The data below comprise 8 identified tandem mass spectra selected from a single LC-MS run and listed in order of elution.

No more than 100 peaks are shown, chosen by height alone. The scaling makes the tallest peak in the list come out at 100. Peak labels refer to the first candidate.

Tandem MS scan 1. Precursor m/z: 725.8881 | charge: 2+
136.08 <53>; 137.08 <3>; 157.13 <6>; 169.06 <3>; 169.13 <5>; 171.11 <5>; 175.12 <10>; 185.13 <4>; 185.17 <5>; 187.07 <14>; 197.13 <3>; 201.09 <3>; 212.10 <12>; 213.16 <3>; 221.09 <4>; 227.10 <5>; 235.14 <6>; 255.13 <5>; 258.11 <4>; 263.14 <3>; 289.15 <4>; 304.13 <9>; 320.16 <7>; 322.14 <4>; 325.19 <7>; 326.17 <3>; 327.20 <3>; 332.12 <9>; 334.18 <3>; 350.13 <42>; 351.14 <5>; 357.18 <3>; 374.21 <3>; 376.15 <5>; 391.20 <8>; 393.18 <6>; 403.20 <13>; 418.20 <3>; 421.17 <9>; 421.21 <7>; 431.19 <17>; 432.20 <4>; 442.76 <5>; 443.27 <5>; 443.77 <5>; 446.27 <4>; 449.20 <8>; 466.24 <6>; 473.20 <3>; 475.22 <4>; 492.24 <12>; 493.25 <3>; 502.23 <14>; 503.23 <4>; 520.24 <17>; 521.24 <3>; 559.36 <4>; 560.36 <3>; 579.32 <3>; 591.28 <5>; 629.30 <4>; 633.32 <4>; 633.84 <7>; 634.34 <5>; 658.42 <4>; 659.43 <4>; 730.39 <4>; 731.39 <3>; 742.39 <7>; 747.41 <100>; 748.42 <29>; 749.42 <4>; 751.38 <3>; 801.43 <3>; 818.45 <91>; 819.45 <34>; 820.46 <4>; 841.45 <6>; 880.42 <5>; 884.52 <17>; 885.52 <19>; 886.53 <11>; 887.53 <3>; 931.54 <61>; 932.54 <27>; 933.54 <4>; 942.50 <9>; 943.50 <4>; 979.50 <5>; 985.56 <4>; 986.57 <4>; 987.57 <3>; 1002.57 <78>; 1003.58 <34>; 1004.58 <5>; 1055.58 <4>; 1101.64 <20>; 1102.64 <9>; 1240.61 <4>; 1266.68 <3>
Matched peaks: 175.12 y1 +R, 466.24 y3 +YQ, 579.32 y4 +I, 747.41 y6 +PA, 374.21 y6(2+), 818.45 y7 +A, 931.54 y8 +I, 1002.57 y9 +A, 1101.64 y10 +V, 187.07 b2 +EG, 350.13 b3 +Y, 449.20 b4 +V, 520.24 b5 +A, 633.32 b6 +I, 730.39 y6-NH3, 169.06 b2-H2O, 332.12 b3-H2O, 431.19 b4-H2O, 502.23 b5-H2O, 322.14 a3, 421.21 a4, 492.24 a5, 157.13 int AI-CO, 171.11 int VA, 185.13 int AI, 221.09 int GY, 235.14 int YV-CO, 263.14 int YV, 320.16 int GYV, 334.18 int YVA, 391.20 int GYVA, 136.08 imm(Y), 137.08 imm(Y) 13C, 351.14 b3 13C, 432.20 b4-H2O 13C, 493.25 a5 13C, 503.23 b5-H2O 13C, 521.24 b5 13C, 731.39 y6-NH3 13C, 748.42 y6 13C, 749.42 y6 13C2, 819.45 y7 13C, 820.46 y7 13C2, 932.54 y8 13C, 933.54 y8 13C2, 1003.58 y9 13C, 1004.58 y9 13C2, 1102.64 y10 13C
Possible peptides: {"EGYVAIAPAIYQR": "99%"}
Mods: none; Theoretical neutral mass: 1449.7616 Da; From protein: Putative carboxymethylenebutenolidase (sll1298, P73163)
Looks chimeric with: LVNFVESSLTESK (2+), giving 213.16 b2, 327.20 b3, 751.38 y7, 880.42 y8, 979.50 y9, 1240.61 y11

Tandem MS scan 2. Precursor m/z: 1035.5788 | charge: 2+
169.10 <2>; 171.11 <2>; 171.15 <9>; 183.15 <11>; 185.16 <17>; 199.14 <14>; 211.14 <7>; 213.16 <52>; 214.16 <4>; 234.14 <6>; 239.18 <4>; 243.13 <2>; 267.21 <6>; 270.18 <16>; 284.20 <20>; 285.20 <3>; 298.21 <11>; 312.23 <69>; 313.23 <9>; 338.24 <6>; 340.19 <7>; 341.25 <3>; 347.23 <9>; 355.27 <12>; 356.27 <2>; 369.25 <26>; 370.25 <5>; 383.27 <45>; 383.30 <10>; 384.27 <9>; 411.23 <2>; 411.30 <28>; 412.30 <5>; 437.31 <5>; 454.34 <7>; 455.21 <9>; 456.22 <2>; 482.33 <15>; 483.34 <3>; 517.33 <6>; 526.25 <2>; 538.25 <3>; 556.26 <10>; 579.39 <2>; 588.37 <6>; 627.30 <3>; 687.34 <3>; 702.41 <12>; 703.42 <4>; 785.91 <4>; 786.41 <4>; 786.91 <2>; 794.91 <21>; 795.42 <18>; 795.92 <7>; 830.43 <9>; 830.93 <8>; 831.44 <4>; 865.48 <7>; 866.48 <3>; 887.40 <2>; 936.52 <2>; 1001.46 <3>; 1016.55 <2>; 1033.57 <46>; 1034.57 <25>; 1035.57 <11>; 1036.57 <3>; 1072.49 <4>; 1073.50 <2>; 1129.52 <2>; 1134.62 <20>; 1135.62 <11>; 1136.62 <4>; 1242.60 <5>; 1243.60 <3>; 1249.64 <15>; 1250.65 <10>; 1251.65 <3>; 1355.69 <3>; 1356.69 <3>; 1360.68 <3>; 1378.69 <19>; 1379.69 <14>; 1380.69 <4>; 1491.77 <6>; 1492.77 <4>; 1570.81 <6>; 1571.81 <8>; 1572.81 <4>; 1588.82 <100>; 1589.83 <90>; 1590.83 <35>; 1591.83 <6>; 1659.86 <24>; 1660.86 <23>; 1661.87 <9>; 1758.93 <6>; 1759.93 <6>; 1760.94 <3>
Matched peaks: 234.14 y2 +SK, 347.23 y3 +L, 517.33 y5 +GI, 588.37 y6 +A, 702.41 y7 +N, 865.48 y8 +Y, 936.52 y9 +A, 1033.57 y10 +P, 1134.62 y11 +T, 1249.64 y12 +D, 1378.69 y13 +E, 1491.77 y14 +I, 1588.82 y15 +P, 794.91 y15(2+), 1659.86 y16 +A, 830.43 y16(2+), 1758.93 y17 +V, 213.16 b2 +IV, 312.23 b3 +V, 411.30 b4 +V, 482.33 b5 +A, 579.39 b6 +P, 1016.55 y10-NH3, 1360.68 y13-H2O, 1570.81 y15-H2O, 785.91 y15-H2O(2+), 185.16 a2, 383.30 a4, 454.34 a5, 169.10 int AP, 171.11 int VA, 171.15 int VV-CO, 183.15 int PI-CO, 199.14 int VV, 211.14 int PI, 243.13 int IE, 270.18 int VVA, 284.20 int GIL, 298.21 int VVV, 340.19 int PIE, 369.25 int VVVA, 455.21 int PIED, 556.26 int PIEDT, 214.16 b2 13C, 285.20 int GIL 13C, 313.23 b3 13C, 370.25 int VVVA 13C, 412.30 b4 13C, 456.22 int PIED 13C, 483.34 b5 13C, 703.42 y7 13C, 786.41 y15-H2O(2+) 13C, 786.91 y15-H2O(2+) 13C2, 795.42 y15(2+) 13C, 795.92 y15(2+) 13C2, 830.93 y16(2+) 13C, 831.44 y16(2+) 13C2, 866.48 y8 13C, 1034.57 y10 13C, 1035.57 y10 13C2, 1036.57 y10 13C3, 1135.62 y11 13C, 1136.62 y11 13C2, 1250.65 y12 13C, 1251.65 y12 13C2, 1379.69 y13 13C, 1380.69 y13 13C2, 1492.77 y14 13C, 1571.81 y15-H2O 13C, 1572.81 y15-H2O 13C2, 1589.83 y15 13C, 1590.83 y15 13C2, 1591.83 y15 13C3, 1660.86 y16 13C, 1661.87 y16 13C2, 1759.93 y17 13C, 1760.94 y17 13C2
Possible peptides: {"IVVVAPIEDTPAYNAGILSK": "99%"}
Mods: none; Theoretical neutral mass: 2069.1409 Da; From protein: Carboxyl-terminal-processing protease (prc, P73458)

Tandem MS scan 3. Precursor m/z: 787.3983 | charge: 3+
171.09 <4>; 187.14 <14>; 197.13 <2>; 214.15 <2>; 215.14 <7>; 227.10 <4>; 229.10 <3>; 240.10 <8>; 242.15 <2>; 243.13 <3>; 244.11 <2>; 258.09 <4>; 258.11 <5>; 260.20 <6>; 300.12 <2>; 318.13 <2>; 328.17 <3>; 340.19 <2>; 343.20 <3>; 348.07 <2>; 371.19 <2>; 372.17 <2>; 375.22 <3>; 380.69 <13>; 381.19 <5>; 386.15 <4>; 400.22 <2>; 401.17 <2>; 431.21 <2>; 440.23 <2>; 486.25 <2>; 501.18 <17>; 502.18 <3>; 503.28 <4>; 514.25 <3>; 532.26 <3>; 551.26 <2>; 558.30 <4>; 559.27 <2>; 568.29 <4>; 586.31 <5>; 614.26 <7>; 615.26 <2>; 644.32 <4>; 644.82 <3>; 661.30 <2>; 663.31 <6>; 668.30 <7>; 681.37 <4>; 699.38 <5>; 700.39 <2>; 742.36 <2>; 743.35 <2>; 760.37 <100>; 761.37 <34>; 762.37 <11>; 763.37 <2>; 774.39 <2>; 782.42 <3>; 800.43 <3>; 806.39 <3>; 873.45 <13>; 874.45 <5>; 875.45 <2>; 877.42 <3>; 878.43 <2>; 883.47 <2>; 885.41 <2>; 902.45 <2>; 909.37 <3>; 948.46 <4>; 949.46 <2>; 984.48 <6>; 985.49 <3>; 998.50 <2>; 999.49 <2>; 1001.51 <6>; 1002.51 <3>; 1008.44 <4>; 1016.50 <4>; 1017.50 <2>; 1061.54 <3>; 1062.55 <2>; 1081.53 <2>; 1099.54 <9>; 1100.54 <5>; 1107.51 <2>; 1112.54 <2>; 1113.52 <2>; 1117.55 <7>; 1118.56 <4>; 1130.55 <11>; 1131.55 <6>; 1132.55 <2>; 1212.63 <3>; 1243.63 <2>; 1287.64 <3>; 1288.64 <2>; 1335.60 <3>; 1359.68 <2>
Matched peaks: 260.20 y2 +LK, 375.22 y3 +D, 503.28 y4 +Q, 663.31 y5 +C[Carbamidomethyl], 760.37 y6 +P, 380.69 y6(2+), 873.45 y7 +I, 1001.51 y8 +Q, 1130.55 y9 +E, 1243.63 y10 +I, 215.14 b2 +TL, 343.20 b3 +Q, 400.22 b4 +G, 699.38 b6 +WL, 800.43 b7 +T, 1016.50 b9 +TD, 1117.55 b10 +T, 1359.68 b12 +IE, 486.25 y4-NH3, 742.36 y6-H2O, 743.35 y6-NH3, 984.48 y8-NH3, 1112.54 y9-H2O, 1113.52 y9-NH3, 197.13 b2-H2O, 568.29 b5-H2O, 681.37 b6-H2O, 782.42 b7-H2O, 883.47 b8-H2O, 998.50 b9-H2O, 1099.54 b10-H2O, 1212.63 b11-H2O, 187.14 a2, 214.15 int LQ-CO, 240.10 int EQ-H2O, 242.15 int LQ, 243.13 int IE, 244.11 int GW, 258.09 int PC[Carbamidomethyl], 258.11 int EQ, 300.12 int TTD-H2O, 318.13 int TTD, 371.19 int IEQ, 372.17 int QGW, 386.15 int PC[Carbamidomethyl]Q, 431.21 int LTTD, 501.18 int PC[Carbamidomethyl]QD, 614.26 int PC[Carbamidomethyl]QDL, 381.19 y6(2+) 13C, 502.18 int PC[Carbamidomethyl]QD 13C, 615.26 int PC[Carbamidomethyl]QDL 13C, 700.39 b6 13C, 761.37 y6 13C, 762.37 y6 13C2, 763.37 y6 13C3, 874.45 y7 13C, 875.45 y7 13C2, 985.49 y8-NH3 13C, 999.49 b9-H2O 13C, 1002.51 y8 13C, 1017.50 b9 13C, 1100.54 b10-H2O 13C, 1118.56 b10 13C, 1131.55 y9 13C, 1132.55 y9 13C2
Possible peptides: {"TLQGWLTTDTIEQIPC[Carbamidomethyl]QDLK": "99%"}
Mods: carbamidomethylation on C16; Theoretical neutral mass: 2359.1730 Da; From protein: Sll1380 protein (sll1380, P74162)

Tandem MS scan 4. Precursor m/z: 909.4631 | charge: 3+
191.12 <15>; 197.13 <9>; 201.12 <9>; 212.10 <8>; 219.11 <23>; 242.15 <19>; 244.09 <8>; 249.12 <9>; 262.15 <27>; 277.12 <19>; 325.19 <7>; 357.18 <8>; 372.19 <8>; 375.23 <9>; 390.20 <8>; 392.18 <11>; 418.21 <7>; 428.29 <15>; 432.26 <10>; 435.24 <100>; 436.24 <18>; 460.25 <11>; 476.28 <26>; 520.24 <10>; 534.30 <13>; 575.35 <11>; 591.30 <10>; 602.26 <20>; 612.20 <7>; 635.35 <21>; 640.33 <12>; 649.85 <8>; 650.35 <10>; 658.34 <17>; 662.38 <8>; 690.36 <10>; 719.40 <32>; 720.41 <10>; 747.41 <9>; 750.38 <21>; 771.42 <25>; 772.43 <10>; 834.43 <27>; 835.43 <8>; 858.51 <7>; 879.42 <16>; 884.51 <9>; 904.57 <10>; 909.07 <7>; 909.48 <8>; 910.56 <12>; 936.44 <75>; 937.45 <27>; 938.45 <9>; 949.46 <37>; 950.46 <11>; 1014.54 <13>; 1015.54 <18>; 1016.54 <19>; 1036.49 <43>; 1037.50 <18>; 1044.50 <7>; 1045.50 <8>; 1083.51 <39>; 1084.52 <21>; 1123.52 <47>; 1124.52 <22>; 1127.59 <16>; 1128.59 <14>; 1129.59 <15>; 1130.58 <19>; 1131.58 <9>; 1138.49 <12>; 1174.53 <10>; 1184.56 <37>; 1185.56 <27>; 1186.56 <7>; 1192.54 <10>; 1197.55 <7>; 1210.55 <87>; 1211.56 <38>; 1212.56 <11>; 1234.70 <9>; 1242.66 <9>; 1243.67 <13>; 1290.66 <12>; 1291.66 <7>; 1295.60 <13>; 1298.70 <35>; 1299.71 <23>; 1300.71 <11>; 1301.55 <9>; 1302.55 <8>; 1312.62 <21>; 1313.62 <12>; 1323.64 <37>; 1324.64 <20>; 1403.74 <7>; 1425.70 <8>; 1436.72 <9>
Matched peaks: 262.15 y2 +SR, 375.23 y3 +I, 476.28 y4 +T, 575.35 y5 +V, 662.38 y6 +S, 719.40 y7 +G, 834.43 y8 +D, 949.46 y9 +D, 1036.49 y10 +S, 1123.52 y11 +S, 1210.55 y12 +S, 1323.64 y13 +L, 1436.72 y14 +L, 242.15 b3 +AAV, 658.34 b7, 771.42 b8 +I, 884.51 b9 +L, 1127.59 b11 +QD, 1290.66 b12 +Y, 1403.74 b13 +L, 1192.54 y12-H2O, 325.19 b4-H2O, 640.33 b7-H2O, 357.18 int LQD, 392.18 int DYL, 520.24 int LQDY, 720.41 y7 13C, 772.43 b8 13C, 835.43 y8 13C, 950.46 y9 13C, 1037.50 y10 13C, 1124.52 y11 13C, 1128.59 b11 13C, 1129.59 b11 13C2, 1130.58 b11 13C3, 1211.56 y12 13C, 1212.56 y12 13C2, 1291.66 b12 13C, 1324.64 y13 13C
Possible peptides: {"AAVTDSLILQDYLLSSSDDGSVTISR": "99%"}
Mods: none; Theoretical neutral mass: 2725.3658 Da; From protein: Sll1315 protein (sll1315, P73588)
Looks chimeric with: EFLEPDEVAM[Oxidation]VLPALK (2+), giving 277.12 b2, 390.20 b3, 428.29 y4, 858.51 y8, 1298.70 y12

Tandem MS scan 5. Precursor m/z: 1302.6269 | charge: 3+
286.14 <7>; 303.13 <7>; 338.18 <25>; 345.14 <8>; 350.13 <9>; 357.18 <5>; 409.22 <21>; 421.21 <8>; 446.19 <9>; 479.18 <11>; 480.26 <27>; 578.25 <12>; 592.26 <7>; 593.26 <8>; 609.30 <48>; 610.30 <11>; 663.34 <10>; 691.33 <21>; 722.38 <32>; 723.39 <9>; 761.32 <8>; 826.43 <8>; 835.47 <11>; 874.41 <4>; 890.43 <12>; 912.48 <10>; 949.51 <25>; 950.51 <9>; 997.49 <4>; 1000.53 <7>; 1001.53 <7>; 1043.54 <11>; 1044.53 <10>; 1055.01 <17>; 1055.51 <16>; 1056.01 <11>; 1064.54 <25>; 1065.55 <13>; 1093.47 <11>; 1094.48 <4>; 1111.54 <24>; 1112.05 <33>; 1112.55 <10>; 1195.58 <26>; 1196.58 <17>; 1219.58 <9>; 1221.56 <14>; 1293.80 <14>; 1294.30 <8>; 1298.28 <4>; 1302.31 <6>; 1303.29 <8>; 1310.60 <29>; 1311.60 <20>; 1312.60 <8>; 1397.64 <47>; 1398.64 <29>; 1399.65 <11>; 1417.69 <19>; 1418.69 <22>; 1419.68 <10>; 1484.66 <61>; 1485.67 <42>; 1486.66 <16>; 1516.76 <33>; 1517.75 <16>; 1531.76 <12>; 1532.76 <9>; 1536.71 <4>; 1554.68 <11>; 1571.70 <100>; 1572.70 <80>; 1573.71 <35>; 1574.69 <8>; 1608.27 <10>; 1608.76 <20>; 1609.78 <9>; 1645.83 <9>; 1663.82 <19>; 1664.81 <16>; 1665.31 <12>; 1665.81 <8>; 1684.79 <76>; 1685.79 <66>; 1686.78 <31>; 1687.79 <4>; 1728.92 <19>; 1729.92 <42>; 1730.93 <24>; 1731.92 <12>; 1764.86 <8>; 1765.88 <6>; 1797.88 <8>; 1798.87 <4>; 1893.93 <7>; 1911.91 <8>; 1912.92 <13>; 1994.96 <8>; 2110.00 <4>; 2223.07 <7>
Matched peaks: 338.18 y2 +YR, 409.22 y3 +A, 480.26 y4 +A, 609.30 y5 +E, 722.38 y6 +I, 835.47 y7 +L, 949.51 y8 +N, 1064.54 y9 +D, 1195.58 y10 +M, 1310.60 y11 +D, 1397.64 y12 +S, 1484.66 y13 +S, 1571.70 y14 +S, 1684.79 y15 +L, 1797.88 y16 +I, 1911.91 y17 +N, 1608.27 y29(2+), 286.14 b3 +VEG, 578.25 b5 +YE, 691.33 b6 +I, 1093.47 b10, 1221.56 b11 +K, 1417.69 b13 +PV, 1516.76 b14 +V, 1663.82 b15 +F, 1764.86 b16 +T, 1994.96 b18 +TE, 1055.01 b19(2+) +N, 1111.54 b20(2+) +I, 1554.68 y14-NH3, 890.43 y16-H2O(2+), 663.34 a6, 345.14 int TEN, 350.13 int EGY, 357.18 int ENI, 446.19 int TTEN, 479.18 int EGYE, 610.30 y5 13C, 723.39 y6 13C, 950.51 y8 13C, 1055.51 b19(2+) 13C, 1056.01 b19(2+) 13C2, 1065.55 y9 13C, 1094.48 b10 13C, 1112.05 b20(2+) 13C, 1112.55 b20(2+) 13C2, 1196.58 y10 13C, 1311.60 y11 13C, 1312.60 y11 13C2, 1398.64 y12 13C, 1399.65 y12 13C2, 1418.69 b13 13C, 1419.68 b13 13C2, 1485.67 y13 13C, 1486.66 y13 13C2, 1517.75 b14 13C, 1572.70 y14 13C, 1573.71 y14 13C2, 1608.76 y29(2+) 13C, 1664.81 b15 13C, 1665.81 b15 13C2, 1685.79 y15 13C, 1686.78 y15 13C2, 1687.79 y15 13C3, 1912.92 y17 13C
Possible peptides: {"VEGYEIGSEEKPVVFTTENILSSSDMDNLIEAAYR": "99%"}
Mods: none; Theoretical neutral mass: 3904.8564 Da; From protein: Phycobilisome rod-core linker polypeptide CpcG (cpcG, P73093)

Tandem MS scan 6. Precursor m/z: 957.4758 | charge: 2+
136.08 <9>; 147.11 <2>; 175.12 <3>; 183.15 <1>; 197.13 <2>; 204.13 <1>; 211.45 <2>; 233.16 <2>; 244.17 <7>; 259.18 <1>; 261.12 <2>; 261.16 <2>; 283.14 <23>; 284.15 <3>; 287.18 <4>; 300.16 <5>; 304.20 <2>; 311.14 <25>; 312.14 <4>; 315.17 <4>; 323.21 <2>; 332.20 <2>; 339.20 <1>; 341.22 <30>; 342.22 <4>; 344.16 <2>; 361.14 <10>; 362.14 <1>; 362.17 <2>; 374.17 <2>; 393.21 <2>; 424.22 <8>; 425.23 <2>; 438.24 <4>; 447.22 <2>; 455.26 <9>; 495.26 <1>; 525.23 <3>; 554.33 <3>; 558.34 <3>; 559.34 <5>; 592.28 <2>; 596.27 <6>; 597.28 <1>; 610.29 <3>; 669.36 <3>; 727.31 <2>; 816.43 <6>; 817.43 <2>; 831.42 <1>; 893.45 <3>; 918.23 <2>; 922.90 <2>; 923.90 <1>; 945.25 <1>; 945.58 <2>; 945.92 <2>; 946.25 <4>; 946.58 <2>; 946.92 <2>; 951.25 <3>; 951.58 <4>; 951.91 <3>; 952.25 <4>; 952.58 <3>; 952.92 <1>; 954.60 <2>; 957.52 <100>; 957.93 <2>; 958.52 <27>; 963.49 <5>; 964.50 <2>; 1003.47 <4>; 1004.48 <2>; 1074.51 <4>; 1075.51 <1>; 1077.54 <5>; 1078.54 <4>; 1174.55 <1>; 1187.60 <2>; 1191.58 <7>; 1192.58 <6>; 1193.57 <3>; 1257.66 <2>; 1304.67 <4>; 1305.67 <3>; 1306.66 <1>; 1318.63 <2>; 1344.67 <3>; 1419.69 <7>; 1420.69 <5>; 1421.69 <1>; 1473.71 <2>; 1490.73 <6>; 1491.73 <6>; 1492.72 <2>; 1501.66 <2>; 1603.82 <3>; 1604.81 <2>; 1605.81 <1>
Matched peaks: 147.11 y1 +K, 244.17 y2 +P, 341.22 y3 +P, 455.26 y4 +N, 554.33 y5 +V, 669.36 y6 +D, 816.43 y7 +F, 963.49 y8 +F, 1077.54 y9 +N, 1191.58 y10 +N, 1304.67 y11 +L, 1419.69 y12 +D, 1490.73 y13 +A, 1603.82 y14 +L, 311.14 b2 +YF, 424.22 b3 +L, 495.26 b4 +A, 610.29 b5 +D, 323.21 y3-H2O, 438.24 y4-NH3, 1174.55 y10-NH3, 1473.71 y13-NH3, 592.28 b5-H2O, 283.14 a2, 233.16 int FL-CO, 261.16 int FL, 300.16 int LAD, 332.20 int FLA, 362.17 int FDV, 447.22 int FLAD, 136.08 imm(Y), 284.15 a2 13C, 312.14 b2 13C, 342.22 y3 13C, 425.23 b3 13C, 817.43 y7 13C, 964.50 y8 13C, 1078.54 y9 13C, 1192.58 y10 13C, 1305.67 y11 13C, 1306.66 y11 13C2, 1420.69 y12 13C, 1421.69 y12 13C2, 1491.73 y13 13C, 1492.72 y13 13C2, 1604.81 y14 13C, 1605.81 y14 13C2
Possible peptides: {"YFLADLNNFFDVNPPK": "99%"}
Mods: none; Theoretical neutral mass: 1912.9359 Da; From protein: Sll1528 protein (sll1528, P74358)

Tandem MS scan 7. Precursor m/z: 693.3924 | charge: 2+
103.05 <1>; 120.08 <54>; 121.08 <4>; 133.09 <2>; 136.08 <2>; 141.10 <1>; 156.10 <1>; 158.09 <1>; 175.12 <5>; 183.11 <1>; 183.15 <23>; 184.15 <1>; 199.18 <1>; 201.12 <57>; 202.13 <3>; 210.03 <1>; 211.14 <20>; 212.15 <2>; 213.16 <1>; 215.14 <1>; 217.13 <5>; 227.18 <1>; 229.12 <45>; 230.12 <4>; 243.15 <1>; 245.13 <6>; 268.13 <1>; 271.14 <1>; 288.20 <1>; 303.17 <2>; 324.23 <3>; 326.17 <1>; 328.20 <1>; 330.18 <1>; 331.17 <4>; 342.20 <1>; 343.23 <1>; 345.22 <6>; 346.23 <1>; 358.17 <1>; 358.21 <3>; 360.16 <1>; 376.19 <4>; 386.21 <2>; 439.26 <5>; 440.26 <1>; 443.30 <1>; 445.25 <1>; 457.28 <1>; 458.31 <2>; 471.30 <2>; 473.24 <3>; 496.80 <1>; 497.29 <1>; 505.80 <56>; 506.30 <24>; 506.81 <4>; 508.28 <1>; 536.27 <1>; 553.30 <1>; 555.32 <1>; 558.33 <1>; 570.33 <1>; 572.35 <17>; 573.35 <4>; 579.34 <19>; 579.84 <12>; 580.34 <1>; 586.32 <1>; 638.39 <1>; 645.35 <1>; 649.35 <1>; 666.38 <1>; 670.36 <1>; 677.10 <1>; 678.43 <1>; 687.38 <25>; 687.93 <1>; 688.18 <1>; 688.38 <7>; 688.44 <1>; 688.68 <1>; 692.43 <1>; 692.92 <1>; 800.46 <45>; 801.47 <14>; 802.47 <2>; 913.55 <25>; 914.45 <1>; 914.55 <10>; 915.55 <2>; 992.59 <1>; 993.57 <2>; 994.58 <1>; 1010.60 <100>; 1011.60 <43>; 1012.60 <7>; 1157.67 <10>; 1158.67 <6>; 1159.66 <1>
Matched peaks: 175.12 y1 +R, 288.20 y2 +L, 345.22 y3 +G, 458.31 y4 +L, 572.35 y5 +N, 687.38 y6 +D, 800.46 y7 +L, 913.55 y8 +L, 457.28 y8(2+), 1010.60 y9 +P, 505.80 y9(2+), 1157.67 y10 +F, 579.34 y10(2+), 229.12 b2 +DI, 376.19 b3 +F, 473.24 b4 +P, 586.32 b5 +L, 158.09 y1-NH3, 328.20 y3-NH3, 555.32 y5-NH3, 670.36 y6-NH3, 992.59 y9-H2O, 993.57 y9-NH3, 496.80 y9-H2O(2+), 497.29 y9-NH3(2+), 570.33 y10-H2O(2+), 358.17 b3-H2O, 201.12 a2, 445.25 a4, 558.33 a5, 183.15 int PL-CO, 199.18 int LL-CO, 211.14 int PL, 217.13 int FP-CO, 227.18 int LL, 245.13 int FP, 324.23 int PLL, 342.20 int LLD, 358.21 int IFP, 439.26 int PLLD, 471.30 int IFPL, 553.30 int PLLDN, 666.38 int PLLDNL, 120.08 imm(F), 121.08 imm(F) 13C, 184.15 int PL-CO 13C, 202.13 a2 13C, 212.15 int PL 13C, 230.12 b2 13C, 346.23 y3 13C, 440.26 int PLLD 13C, 506.30 y9(2+) 13C, 506.81 y9(2+) 13C2, 573.35 y5 13C, 579.84 y10(2+) 13C, 580.34 y10(2+) 13C2, 688.38 y6 13C, 801.47 y7 13C, 802.47 y7 13C2, 914.55 y8 13C, 915.55 y8 13C2, 994.58 y9-NH3 13C, 1011.60 y9 13C, 1012.60 y9 13C2, 1158.67 y10 13C
Possible peptides: {"DIFPLLDNLGLR": "99%"}
Mods: none; Theoretical neutral mass: 1384.7715 Da; From protein: Sll1173 protein (sll1173, P74191)

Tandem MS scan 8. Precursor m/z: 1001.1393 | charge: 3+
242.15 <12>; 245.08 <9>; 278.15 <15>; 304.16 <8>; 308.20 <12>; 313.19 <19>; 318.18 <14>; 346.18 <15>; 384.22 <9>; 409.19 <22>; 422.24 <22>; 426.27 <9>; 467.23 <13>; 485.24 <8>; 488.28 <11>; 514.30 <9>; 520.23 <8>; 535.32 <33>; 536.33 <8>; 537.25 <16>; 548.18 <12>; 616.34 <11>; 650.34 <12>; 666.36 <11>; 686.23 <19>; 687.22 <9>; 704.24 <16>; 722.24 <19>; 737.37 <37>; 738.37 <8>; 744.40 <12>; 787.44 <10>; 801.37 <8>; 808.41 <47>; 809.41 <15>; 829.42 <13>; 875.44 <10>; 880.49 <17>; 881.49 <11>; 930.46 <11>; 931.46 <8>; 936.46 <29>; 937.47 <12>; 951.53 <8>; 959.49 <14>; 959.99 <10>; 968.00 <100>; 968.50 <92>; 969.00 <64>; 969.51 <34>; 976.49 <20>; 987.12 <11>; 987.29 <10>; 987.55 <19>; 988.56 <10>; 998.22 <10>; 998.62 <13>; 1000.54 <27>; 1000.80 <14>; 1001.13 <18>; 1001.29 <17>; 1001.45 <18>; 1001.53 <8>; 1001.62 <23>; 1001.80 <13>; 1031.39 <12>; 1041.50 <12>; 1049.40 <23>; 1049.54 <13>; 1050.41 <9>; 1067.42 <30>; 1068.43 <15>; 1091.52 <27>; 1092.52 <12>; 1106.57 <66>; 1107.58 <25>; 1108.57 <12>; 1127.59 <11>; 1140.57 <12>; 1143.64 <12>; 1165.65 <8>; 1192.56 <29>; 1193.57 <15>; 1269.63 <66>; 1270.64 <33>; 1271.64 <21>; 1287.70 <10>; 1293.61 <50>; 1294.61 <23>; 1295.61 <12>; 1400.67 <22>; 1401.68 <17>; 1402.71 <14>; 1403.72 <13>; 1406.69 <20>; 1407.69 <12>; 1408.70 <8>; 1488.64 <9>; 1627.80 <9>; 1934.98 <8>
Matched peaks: 278.15 y2 +MK, 409.19 y3 +M, 537.25 y4 +Q, 650.34 y5 +L, 737.37 y6 +S, 808.41 y7 +A, 936.46 y8 +Q, 1049.54 y9 +L, 1106.57 y10 +G, 1269.63 y11 +Y, 1400.67 y12 +M, 1627.80 y14 +NL, 1934.98 y17 +PPI, 968.00 y17(2+), 548.18 b5, 722.24 b7 +SS, 1067.42 b10 +PFT, 1488.64 b14, 520.23 y4-NH3, 959.49 y17-NH3(2+), 704.24 b7-H2O, 1049.40 b10-H2O, 1001.13 precursor(3+), 245.08 int DE, 308.20 int PPI, 346.18 int PFT, 422.24 int PPIN, 535.32 int PPINL, 666.36 int PPINLM, 536.33 int PPINL 13C, 738.37 y6 13C, 809.41 y7 13C, 937.47 y8 13C, 959.99 y17-NH3(2+) 13C, 968.50 y17(2+) 13C, 969.00 y17(2+) 13C2, 969.51 y17(2+) 13C3, 1050.41 b10-H2O 13C, 1068.43 b10 13C, 1107.58 y10 13C, 1108.57 y10 13C2, 1270.64 y11 13C, 1271.64 y11 13C2, 1401.68 y12 13C
Possible peptides: {"STDEDSSPFTPPINLMYGLQASLQMMK": "99%"}
Mods: none; Theoretical neutral mass: 3000.3919 Da; From protein: Soluble hydrogenase 42 kD subunit (sll1559, P74281)
Looks chimeric with: GIAAIASQTGVPVIFGILTTDTMQQALER (3+), giving 242.15 b3, 304.16 y2, 313.19 b4, 426.27 b5, 488.28 y4, 616.34 y5, 744.40 y6, 875.44 y7, 976.49 y8, 1091.52 y9, 1165.65 b13, 1192.56 y10, 1293.61 y11, 1406.69 y12

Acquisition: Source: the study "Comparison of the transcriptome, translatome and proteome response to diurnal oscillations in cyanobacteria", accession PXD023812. Species: Synechocystis sp. PCC 6803 substr. GT-I. Experimental condition: strain: PCC 6803 substrain GT-I; material: cells; medium: BG-11; setting: turbidostat photobioreactor, artificial day-night light regime, 7% CO2. The proteins were cleaved with trypsin. Spectra from Q Exactive HF, fragmentation method HCD.